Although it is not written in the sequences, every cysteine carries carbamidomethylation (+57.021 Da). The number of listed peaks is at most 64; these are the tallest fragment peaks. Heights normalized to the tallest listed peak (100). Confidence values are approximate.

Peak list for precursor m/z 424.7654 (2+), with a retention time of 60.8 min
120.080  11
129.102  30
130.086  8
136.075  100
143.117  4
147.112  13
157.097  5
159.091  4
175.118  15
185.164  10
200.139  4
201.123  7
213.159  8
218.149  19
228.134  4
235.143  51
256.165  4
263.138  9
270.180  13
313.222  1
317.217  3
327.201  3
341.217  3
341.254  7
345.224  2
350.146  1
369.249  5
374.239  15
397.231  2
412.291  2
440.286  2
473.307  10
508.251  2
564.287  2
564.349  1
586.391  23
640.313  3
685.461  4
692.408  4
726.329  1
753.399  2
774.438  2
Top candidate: YVLVGVAK (confidence 0.99)
Mods: none | Observed mass: 847.516 Da | Residues whose order the peaks leave open: none
Peak annotations: 147.112 is y1; 218.149 is y2; 317.217 is y3; 374.239 is y4; 473.307 is y5; 586.391 is y6; 685.461 is y7; 263.138 is b2; 129.102 is y1-H2O; 130.086 is y1-NH3; 200.139 is y2-H2O; 201.123 is y2-NH3; 235.143 is a2; 157.097 is int VG; 185.164 is int VL-CO; 213.159 is int VL; 228.134 is int GVA; 256.165 is int VGV; 270.180 is int LVG; 327.201 is int VGVA; 369.249 is int VLVG; 136.075 is Y immonium

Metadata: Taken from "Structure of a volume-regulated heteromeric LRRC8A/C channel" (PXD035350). The study covers Homo sapiens and Mus musculus. The protein sample was treated with trypsin for digestion. Spectra were acquired on Orbitrap Exploris 480.